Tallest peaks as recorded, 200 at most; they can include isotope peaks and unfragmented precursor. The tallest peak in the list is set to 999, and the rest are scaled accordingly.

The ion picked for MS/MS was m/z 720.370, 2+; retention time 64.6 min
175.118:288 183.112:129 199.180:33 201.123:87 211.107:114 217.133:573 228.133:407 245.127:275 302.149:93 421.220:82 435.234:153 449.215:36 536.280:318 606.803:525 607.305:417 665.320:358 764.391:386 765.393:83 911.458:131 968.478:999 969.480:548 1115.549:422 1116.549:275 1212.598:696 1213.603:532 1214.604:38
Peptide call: INPFGFVETPYR
How sure: 0.99
Mods: none; Calculated monoisotopic mass: 1438.7245 Da; Matched intensity: 96%; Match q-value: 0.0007
What each peak is: 175.118 = y1; 211.107 = b2-NH3; 217.133 = int PF-CO; 228.133 = b2; 245.127 = int PF; 302.149 = int PFG; 435.234 = y3; 449.215 = int PFGF; 536.280 = y4; 606.803 = y10++; 607.305 = y10++ isotope; 665.320 = y5; 764.391 = y6; 765.393 = y6 isotope; 911.458 = y7; 968.478 = y8; 969.480 = y8 isotope; 1115.549 = y9; 1116.549 = y9 isotope; 1212.598 = y10; 1213.603 = y10 isotope; 1214.604 = y10 2nd isotope

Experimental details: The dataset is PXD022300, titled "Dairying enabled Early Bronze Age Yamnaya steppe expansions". Enzyme used for proteolysis: trypsin. Data acquired on Q Exactive HF.